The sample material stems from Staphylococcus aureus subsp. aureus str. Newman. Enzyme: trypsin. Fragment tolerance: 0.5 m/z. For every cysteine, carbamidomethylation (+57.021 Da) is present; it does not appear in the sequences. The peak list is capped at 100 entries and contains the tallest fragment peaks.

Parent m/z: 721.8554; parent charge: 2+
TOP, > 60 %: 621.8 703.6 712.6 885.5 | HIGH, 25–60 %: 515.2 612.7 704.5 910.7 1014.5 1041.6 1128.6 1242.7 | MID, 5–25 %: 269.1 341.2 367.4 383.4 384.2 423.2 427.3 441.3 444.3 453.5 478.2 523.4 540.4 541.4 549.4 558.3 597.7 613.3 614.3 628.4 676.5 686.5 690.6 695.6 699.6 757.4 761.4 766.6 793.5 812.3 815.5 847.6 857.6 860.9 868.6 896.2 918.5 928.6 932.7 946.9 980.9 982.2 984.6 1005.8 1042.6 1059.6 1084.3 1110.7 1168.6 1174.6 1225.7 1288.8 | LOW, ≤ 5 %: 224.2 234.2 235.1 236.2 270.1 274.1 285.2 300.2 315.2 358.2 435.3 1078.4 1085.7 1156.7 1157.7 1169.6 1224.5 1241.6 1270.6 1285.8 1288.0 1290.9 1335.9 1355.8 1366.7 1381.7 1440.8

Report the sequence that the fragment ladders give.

In neutral form, the 2+ precursor at m/z 721.8554 has a mass of 1441.696 Da.

y ions, from the C-terminus, starting at water plus a proton (19.018):
y? 515.2: +496.2 = a stretch that the mass alone does not identify
y? 628.4: +113.2 = L/I
y? 757.4: +129.0 = E
y? 885.5: +128.1 = K/Q
y? 984.6: +99.1 = V
y? 1041.6: +57.0 = G
y? 1128.6: +87.0 = S
y? 1242.7: +114.1 = N
y? 1355.8: +113.1 = L/I
The last y ion falls 86.9 short of MH+, which corresponds to S

b series (read from the N-terminus; start 1.007, a proton):
b? 315.2: +314.2 = tentatively K/Q + W, order unknown
b? 558.3: +243.1 = tentatively D + K/Q, or E + N, or G + W, or R + S, order unknown
b? 686.5: +128.2 = K/Q
b? 815.5: +129.0 = E
b? 928.6: +113.1 = L/I
b? 1059.6: +131.0 = M
b? 1174.6: +115.0 = D
Between the last b ion and the whole peptide (MH+ - H2O): 250.1 = tentatively H + L/I, or S + Y, order unknown

So far the sequence reads SLNSGV(K/Q)ELMD<gap 250.1>, with masses in place of the unread parts. Mass does not tell L from I, so L stands for either.

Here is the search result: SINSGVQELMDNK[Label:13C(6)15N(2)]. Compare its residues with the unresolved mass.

NK[Label:13C(6)15N(2)] accounts for the 250.1 gap (calc. 250.152).
Total: 1441.696 Da calculated, 1441.696 Da from the precursor.

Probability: 99%
Labelled peaks: y4 (515.2); y5 (628.4); y6 (757.4); y7 (885.5); y8 (984.6); y9 (1041.6); y10 (1128.6); y11 (1242.7); y11^2 (621.8); y12 (1355.8); b3 (315.2); b6 (558.3); b7 (686.5); b8 (815.5); b9 (928.6); b10 (1059.6); b11 (1174.6); y10-H2O (1110.7); y11-NH3 (1225.7); b5-H2O (441.3); b6-H2O (540.4); b11-H2O (1156.7); b12-H2O (1270.6); y3 or b4-H2O (384.2); prec-H2O^2 (712.6)